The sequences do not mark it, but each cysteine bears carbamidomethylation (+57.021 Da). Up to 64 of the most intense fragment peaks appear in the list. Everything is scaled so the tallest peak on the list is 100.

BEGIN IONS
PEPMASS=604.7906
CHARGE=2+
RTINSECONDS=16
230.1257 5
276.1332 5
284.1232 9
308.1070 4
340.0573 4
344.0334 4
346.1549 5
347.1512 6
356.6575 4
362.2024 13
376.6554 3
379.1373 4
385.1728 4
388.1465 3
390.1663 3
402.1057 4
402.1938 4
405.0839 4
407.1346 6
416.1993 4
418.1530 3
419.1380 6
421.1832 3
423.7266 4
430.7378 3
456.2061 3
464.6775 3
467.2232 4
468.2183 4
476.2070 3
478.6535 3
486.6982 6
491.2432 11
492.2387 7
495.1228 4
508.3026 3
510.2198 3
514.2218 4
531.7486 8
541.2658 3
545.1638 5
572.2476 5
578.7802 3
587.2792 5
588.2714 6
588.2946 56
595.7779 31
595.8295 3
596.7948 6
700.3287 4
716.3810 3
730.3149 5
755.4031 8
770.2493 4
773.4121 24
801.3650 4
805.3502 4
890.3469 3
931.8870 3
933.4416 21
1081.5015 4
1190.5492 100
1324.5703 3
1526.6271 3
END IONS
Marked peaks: {"y4": 362.2024, "y5": 491.2432, "y6": 588.2946, "y8": 773.4121, "y9": 933.4416, "y9^2+": 467.2232, "b2": 276.1332, "y8-H2O": 755.4031, "y10-H2O^2+": 531.7486, "b3-H2O": 418.1530, "b3-NH3": 419.1380, "prec-H2O^2+": 595.7779, "internal PEG": 284.1232, "internal CGK": 346.1549, "internal PEGT": 385.1728}
Sequence: QFCGKPEGTGK [confident]
Elemental formula: C51H81N15O17S
Monoisotopic mass: 1207.5656 Da
Error: +0.9 ppm
Share of listed intensity explained: 41%
Bonds covered: 5 of 10
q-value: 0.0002
Precursor neutral mass: 1207.567 Da
Stretches of unproven order: Q1-F2, G4-K5, G8-K11

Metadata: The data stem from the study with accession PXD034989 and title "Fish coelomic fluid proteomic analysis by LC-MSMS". Cleavage enzyme: trypsin. Data were collected on timsTOF Pro.